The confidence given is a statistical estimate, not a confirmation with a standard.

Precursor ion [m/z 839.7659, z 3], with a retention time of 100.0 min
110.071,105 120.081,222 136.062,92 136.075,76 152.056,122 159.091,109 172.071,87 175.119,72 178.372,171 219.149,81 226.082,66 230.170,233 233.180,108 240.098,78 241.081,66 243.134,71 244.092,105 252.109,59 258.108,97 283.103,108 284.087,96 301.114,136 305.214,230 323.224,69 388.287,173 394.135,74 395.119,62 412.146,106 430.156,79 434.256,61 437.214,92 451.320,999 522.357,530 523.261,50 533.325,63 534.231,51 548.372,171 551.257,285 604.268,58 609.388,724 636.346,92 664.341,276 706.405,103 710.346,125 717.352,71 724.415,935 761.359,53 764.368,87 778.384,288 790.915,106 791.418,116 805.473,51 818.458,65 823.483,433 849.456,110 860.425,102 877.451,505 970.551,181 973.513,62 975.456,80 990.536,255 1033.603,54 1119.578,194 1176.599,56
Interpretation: LGEHNINVLEGNEQFVDSAK[TMTpro]
Assignment confidence: 99%
Modifications: a TMTpro tag on K20; Molecular formula: C103[13C]7H174N28[15N]2O37; Theoretical neutral mass: 2516.2832 Da; Mass error: -2.9 ppm
Interpreted peaks: [(451.32, "y1"), (724.42, "y4"), (609.39, "y3"), (522.36, "y2"), (877.45, "b8"), (823.48, "y5"), (778.38, "b7"), (551.26, "b5"), (664.34, "b6"), (990.54, "b9"), (305.21, "cleaved tag"), (120.08, "immonium F"), (1119.58, "b10"), (970.55, "y6"), (301.11, "internal-EGN"), (710.35, "b13²⁺"), (849.46, "a8"), (283.10, "internal-EGN-H2O"), (244.09, "internal-NE"), (110.07, "immonium H"), (706.41, "y4-H2O"), (860.43, "b8-NH3"), (258.11, "internal-EQ"), (437.21, "b4"), (636.35, "a6"), (172.07, "internal-GN"), (430.16, "internal-EGNE"), (240.10, "internal-EQ-H2O"), (243.13, "internal-LE"), (226.08, "internal-NE-H2O"), (973.51, "b9-NH3"), (252.11, "internal-HN"), (1176.60, "b11"), (761.36, "b7-NH3"), (805.47, "y5-H2O"), (534.23, "b5-NH3"), (523.26, "a5")]

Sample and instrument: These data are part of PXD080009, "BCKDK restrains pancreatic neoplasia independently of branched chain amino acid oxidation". Biological source: Mus musculus. Sample details: material: pancreas tissue; extract: phosphopeptide enrichment (Fe-NTA). The digestion used trypsin. MS2 spectra: HCD, acquired on Orbitrap Fusion Lumos.